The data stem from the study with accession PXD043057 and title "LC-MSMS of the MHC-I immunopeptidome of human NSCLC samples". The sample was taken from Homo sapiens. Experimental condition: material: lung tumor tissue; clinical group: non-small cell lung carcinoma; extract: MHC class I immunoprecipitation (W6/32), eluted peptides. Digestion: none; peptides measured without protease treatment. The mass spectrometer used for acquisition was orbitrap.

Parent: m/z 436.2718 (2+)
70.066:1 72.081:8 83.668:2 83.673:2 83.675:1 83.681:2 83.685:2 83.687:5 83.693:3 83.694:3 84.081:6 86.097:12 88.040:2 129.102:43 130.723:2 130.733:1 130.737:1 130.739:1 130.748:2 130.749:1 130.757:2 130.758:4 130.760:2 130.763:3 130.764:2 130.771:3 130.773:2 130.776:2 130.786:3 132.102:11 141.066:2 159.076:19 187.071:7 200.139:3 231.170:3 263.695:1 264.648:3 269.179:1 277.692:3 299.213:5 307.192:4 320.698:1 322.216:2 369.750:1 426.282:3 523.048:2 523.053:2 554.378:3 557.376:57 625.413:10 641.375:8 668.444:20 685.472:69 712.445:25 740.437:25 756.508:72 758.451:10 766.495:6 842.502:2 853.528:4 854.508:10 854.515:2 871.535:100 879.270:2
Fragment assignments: 871.535 = prec, 756.508 = y7, 685.472 = y6, 557.376 = y5, 712.445 = a7, 740.437 = b7, 668.444 = y6-17, 159.076 = a2, 86.097 = imm(L/I), 132.102 = y1, 72.081 = imm(V), 641.375 = b6, 187.071 = b2, 84.081 = imm(K-17), 200.139 = internal AK, 264.648 = b5^2, 231.170 = y2, 426.282 = internal GRIV, 88.040 = a1
Candidate: DAKGRIVL (very high)
Mods: none; Calculated monoisotopic mass: 870.5287 Da; Source protein: Aryl hydrocarbon receptor (AHR, P35869); Species: Homo sapiens; Measured neutral mass: 870.529 Da; Residues whose order the peaks leave open: G4-R5